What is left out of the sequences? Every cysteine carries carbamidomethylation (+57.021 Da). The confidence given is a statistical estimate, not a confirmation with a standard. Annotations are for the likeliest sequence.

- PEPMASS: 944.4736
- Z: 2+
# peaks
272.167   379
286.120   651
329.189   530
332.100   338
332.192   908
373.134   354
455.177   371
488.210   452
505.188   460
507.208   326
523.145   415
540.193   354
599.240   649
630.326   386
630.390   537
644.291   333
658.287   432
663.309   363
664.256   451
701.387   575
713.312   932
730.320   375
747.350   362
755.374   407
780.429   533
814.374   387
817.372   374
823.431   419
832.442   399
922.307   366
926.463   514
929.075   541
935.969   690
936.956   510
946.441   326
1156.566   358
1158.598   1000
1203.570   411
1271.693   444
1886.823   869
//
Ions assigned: 332.192 is y3, 701.387 is y6, 1158.598 is y10, 1271.693 is y11, 817.372 is b8, 599.240 is b6-H2O, 713.312 is b7-NH3, 935.969 is precursor-NH3(2+)
Interpretation: ENSASQISQLEQQLNAK
Confidence: fairly high, 90%
Alternative assignments: nothing close
Mods: none; Elemental formula: C77H130N24O31; Explained intensity: 29%; Backbone bonds with an ion: 5 of 16; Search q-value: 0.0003; Precursor neutral mass: 1886.933 Da; Stretches of unproven order: E1-Q6, Q9-E11, Q12-L14, N15-K17

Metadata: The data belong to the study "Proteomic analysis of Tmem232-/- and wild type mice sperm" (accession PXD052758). The sample was sourced from Mus musculus. The sample: material: sperm from caudal epididymis; time: 8 weeks old; multiplexed genotypes: Tmem232 knockout and wild type. Protease for the digest: trypsin. Run on timsTOF Pro. Where isotope peaks gave a fragment's charge, it was converted to its singly charged m/z.